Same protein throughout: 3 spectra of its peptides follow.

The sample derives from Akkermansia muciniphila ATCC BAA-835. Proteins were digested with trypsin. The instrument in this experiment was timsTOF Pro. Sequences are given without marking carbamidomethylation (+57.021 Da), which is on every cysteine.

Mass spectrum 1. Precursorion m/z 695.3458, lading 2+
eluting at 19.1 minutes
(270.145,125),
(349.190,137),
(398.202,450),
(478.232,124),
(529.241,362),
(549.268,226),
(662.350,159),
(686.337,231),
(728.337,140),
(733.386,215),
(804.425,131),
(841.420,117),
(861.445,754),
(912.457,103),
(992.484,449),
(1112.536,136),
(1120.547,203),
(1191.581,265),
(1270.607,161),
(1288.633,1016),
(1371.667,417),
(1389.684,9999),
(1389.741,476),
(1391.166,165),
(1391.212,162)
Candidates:
1. TPAQMGAALAEAMK (firm, 99%)
Fragment annotation: 349.190 [y3 +AMK], 478.232 [y4 +E], 549.268 [y5 +A], 662.350 [y6 +L], 733.386 [y7 +A], 804.425 [y8 +A], 861.445 [y9 +G], 992.484 [y10 +M], 1120.547 [y11 +Q], 1191.581 [y12 +A], 1288.633 [y13 +P], 270.145 [b3 +TPA], 398.202 [b4 +Q], 529.241 [b5 +M], 728.337 [b8 +GAA], 841.420 [b9 +L], 912.457 [b10 +A], 1112.536 [b12 +EA], 686.337 [parent-H2O++], 1389.684 [parent]

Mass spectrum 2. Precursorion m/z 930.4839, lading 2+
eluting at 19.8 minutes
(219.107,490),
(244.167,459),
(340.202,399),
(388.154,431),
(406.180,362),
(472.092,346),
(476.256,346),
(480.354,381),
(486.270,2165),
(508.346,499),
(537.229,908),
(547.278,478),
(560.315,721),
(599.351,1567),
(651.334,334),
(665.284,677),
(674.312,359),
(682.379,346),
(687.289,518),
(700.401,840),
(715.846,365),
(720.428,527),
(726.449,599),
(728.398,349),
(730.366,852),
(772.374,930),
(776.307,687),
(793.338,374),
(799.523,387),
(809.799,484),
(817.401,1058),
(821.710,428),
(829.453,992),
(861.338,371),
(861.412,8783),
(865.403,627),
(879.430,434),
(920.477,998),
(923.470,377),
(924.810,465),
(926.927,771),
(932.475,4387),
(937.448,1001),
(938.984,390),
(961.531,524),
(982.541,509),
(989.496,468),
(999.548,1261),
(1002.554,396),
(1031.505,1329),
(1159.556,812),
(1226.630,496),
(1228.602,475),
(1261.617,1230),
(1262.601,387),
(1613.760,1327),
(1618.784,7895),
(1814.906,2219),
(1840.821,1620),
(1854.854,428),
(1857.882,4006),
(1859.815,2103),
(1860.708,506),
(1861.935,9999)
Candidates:
1. LIVCITEGIPVQDM[Oxidation]QK (firm, 99%)
Fragment annotation: 537.229 [y4], 665.284 [y5 +Q], 861.412 [y7 +PV], 1031.505 [y9 +GI], 1261.617 [y11 +TE], 817.401 [y14++ +VCI], 486.270 [b4], 599.351 [b5 +I], 700.401 [b6 +T], 829.453 [b7 +E], 999.548 [b9 +GI], 682.379 [b6-H2O]

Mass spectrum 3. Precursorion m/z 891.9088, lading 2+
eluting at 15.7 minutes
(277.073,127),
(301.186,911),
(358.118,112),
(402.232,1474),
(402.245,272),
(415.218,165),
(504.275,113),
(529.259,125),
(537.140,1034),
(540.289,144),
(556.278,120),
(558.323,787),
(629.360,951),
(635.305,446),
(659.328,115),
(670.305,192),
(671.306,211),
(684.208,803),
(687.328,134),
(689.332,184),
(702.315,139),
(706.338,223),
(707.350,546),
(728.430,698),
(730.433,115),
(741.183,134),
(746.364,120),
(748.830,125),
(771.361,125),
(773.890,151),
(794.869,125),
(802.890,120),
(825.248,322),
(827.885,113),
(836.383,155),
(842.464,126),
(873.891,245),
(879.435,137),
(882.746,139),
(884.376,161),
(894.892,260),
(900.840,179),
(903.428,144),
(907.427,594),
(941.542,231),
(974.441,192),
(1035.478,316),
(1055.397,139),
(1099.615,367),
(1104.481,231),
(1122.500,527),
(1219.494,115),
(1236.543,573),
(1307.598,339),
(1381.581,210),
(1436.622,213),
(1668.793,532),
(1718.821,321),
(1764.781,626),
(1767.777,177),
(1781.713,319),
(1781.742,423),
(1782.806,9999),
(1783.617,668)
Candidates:
1. NCM[Oxidation]DFGTNVVAGVTPGK (firm, 99%)
Fragment annotation: 301.186 [y3 +PGK], 402.232 [y4 +T], 558.323 [y6 +GV], 629.360 [y7 +A], 728.430 [y8 +V], 941.542 [y10 +NV], 1099.615 [y12 +GT], 1668.793 [y16], 537.140 [b4], 684.208 [b5 +F], 1055.397 [b9], 1381.581 [b13], 746.364 [y15-NH3++], 358.118 [b3-CH4SO], 825.248 [b7-NH3], 1782.806 [parent]

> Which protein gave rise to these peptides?
Succinate--CoA ligase [ADP-forming] subunit alpha (sucD, B2UMH4).

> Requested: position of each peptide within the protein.
NCMDFGTNVVAGVTPGK (27-43), LIVCITEGIPVQDMQK (93-108), TPAQMGAALAEAMK (278-291).

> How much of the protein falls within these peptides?
Residues covered: 47; residues in the protein: 295; coverage: 16%.